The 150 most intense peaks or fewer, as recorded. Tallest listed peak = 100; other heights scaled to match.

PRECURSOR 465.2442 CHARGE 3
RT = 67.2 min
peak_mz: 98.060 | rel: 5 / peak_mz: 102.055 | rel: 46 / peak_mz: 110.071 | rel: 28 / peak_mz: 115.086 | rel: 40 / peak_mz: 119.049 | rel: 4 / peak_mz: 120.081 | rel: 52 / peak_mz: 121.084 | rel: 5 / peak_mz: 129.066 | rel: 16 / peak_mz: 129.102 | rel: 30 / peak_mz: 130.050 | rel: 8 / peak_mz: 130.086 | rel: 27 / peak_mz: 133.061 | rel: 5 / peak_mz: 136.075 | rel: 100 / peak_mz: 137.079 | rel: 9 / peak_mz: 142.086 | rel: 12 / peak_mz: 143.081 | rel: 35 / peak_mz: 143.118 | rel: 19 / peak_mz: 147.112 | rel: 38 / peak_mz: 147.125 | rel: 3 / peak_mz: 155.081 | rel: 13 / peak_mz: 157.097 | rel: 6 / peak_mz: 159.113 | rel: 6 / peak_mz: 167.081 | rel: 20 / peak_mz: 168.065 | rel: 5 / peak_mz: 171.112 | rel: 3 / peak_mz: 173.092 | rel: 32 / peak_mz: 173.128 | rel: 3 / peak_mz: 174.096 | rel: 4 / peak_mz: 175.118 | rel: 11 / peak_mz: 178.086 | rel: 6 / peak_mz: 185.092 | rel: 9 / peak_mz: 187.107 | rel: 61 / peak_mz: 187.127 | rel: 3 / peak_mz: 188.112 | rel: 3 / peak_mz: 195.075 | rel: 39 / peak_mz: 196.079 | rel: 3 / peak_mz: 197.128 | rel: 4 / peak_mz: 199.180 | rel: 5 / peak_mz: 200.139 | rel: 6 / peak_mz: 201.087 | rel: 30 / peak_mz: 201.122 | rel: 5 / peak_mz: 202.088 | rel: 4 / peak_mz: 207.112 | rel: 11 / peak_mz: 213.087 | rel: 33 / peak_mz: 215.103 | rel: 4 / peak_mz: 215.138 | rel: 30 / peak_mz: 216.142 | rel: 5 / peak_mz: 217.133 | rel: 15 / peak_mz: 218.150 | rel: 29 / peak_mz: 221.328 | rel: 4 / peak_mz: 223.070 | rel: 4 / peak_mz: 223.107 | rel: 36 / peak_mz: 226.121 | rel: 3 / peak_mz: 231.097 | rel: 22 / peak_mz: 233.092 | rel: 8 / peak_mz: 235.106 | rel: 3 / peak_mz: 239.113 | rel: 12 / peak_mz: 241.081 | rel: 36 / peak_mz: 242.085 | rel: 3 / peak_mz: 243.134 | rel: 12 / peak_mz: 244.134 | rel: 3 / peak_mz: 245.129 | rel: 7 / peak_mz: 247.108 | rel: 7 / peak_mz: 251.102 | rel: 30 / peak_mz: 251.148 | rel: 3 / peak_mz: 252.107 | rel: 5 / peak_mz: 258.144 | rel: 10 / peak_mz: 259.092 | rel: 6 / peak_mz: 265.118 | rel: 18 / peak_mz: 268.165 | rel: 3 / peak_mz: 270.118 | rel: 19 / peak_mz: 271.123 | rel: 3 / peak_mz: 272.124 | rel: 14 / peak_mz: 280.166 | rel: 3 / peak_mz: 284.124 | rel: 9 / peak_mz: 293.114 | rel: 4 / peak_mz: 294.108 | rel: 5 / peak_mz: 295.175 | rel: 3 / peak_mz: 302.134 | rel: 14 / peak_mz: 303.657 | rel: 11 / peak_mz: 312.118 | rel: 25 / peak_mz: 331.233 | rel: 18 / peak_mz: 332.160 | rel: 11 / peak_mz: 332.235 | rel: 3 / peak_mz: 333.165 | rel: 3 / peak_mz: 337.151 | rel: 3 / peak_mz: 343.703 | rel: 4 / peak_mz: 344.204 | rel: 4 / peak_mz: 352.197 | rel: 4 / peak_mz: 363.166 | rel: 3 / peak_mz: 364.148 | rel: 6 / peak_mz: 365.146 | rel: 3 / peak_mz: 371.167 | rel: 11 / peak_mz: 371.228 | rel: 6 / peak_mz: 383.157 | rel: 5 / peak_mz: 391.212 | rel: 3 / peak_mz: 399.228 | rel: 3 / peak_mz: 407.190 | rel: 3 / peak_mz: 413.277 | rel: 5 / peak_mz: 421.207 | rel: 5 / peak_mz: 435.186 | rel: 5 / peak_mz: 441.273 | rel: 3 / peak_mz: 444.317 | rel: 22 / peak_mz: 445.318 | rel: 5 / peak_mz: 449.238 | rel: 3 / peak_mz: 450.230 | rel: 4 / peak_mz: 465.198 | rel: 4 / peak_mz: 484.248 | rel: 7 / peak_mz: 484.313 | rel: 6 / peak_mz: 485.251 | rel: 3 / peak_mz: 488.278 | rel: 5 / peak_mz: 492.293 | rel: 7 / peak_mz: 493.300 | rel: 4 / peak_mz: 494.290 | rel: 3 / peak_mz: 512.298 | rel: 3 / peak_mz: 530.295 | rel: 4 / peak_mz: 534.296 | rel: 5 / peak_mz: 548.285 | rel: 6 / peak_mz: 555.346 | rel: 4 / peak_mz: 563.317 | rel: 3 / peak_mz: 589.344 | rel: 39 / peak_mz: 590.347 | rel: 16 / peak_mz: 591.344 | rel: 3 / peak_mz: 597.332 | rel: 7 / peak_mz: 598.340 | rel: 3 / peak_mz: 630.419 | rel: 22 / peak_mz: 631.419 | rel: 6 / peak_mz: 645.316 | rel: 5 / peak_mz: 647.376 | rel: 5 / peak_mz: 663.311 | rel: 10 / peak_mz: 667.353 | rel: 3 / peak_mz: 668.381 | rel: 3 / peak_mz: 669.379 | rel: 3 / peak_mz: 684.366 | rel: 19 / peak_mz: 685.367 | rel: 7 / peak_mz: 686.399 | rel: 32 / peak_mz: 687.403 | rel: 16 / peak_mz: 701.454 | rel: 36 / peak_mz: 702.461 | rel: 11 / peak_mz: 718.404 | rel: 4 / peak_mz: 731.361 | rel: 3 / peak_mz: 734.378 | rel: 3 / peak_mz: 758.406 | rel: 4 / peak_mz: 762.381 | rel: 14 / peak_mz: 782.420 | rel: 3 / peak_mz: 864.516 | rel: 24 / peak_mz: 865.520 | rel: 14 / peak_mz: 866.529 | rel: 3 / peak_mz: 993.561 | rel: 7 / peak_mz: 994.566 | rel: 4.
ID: EEAAEYAK[Carboxymethyl]LLAK
Confidence in the match: more likely than not, 75%
Observed mass: 1392.711 Da
Ions assigned: 102.055 = a1 | 129.102 = y1-18 | 130.086 = y1-17 | 136.075 = Imm-Y | 137.079 = Imm-Y 13C | 147.112 = y1 | 200.139 = y2-18 | 201.122 = y2-17 | 218.150 = y2 | 231.097 = a2 | 241.081 = b2-18 | 242.085 = b2-18 13C | 259.092 = b2 | 272.124 = internal EAA | 302.134 = a3 | 312.118 = b3-18 | 331.233 = y3 | 332.235 = y3 13C | 364.148 = internal AEY | 371.228 = internal AK[Carboxymethyl]L | 383.157 = b4-18 | 413.277 = internal K[Carboxymethyl]LL | 421.207 = internal YAK[Carboxymethyl] | 435.186 = internal AAEY | 444.317 = y4 | 445.318 = y4 13C | 484.313 = internal AK[Carboxymethyl]LL | 488.278 = y8-18(2+) | 630.419 = y5 | 631.419 = y5 13C | 701.454 = y6 | 702.461 = y6 13C | 864.516 = y7 | 865.520 = y7 13C | 866.529 = y7 13C2 | 993.561 = y8 | 994.566 = y8 13C

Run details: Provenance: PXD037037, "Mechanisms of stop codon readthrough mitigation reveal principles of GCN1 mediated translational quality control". The study's record names Caenorhabditis elegans and Homo sapiens. Digest: trypsin. The instrument was Q Exactive HF, and the fragmentation method was HCD.